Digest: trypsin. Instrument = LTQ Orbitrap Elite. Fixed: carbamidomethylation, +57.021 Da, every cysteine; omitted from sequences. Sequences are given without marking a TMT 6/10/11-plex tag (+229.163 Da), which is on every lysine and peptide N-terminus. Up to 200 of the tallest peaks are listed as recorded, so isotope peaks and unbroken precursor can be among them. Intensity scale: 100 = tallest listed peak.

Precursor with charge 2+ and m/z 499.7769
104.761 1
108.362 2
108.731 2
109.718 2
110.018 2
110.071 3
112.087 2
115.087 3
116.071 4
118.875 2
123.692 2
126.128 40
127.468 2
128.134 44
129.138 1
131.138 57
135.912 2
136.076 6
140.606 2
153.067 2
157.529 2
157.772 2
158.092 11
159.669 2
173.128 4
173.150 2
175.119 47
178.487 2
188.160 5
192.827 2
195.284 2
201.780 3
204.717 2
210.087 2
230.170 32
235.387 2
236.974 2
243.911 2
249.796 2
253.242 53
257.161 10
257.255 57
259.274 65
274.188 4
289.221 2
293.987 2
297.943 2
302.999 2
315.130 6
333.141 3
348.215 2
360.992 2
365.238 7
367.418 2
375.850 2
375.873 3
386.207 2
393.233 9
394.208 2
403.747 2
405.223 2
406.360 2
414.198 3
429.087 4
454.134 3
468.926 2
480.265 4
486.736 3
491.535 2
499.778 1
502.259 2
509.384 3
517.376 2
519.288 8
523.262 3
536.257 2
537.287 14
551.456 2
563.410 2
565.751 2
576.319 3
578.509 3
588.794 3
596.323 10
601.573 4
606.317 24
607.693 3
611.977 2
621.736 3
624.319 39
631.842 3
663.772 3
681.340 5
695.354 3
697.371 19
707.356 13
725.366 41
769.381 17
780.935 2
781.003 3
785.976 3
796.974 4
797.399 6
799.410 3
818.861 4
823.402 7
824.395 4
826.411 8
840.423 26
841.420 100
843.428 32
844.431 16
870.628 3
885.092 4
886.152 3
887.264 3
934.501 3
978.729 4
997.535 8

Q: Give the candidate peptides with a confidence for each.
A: YSGSTVR
Estimated confidence: fairly confident
Next best: none

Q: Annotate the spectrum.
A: 112.087 imm R-NH3, 126.128 tag reporter, 128.134 tag reporter, 129.138 tag reporter, 131.138 tag reporter, 136.076 imm Y, 158.092 y1-NH3, 175.119 y1, 230.170 cleaved tag, 257.161 y2-NH3, 274.188 y2, 333.141 internal SGST, 365.238 a1, 393.233 b1, 480.265 b2, 499.778 precursor^2, 502.259 y5-NH3, 519.288 y5, 537.287 b3, 596.323 a4, 606.317 y6, 624.319 b4, 697.371 a5, 707.356 b5-H2O, 725.366 b5

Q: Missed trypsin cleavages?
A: No site was missed.

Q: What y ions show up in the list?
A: y1, y2, y5 and y6.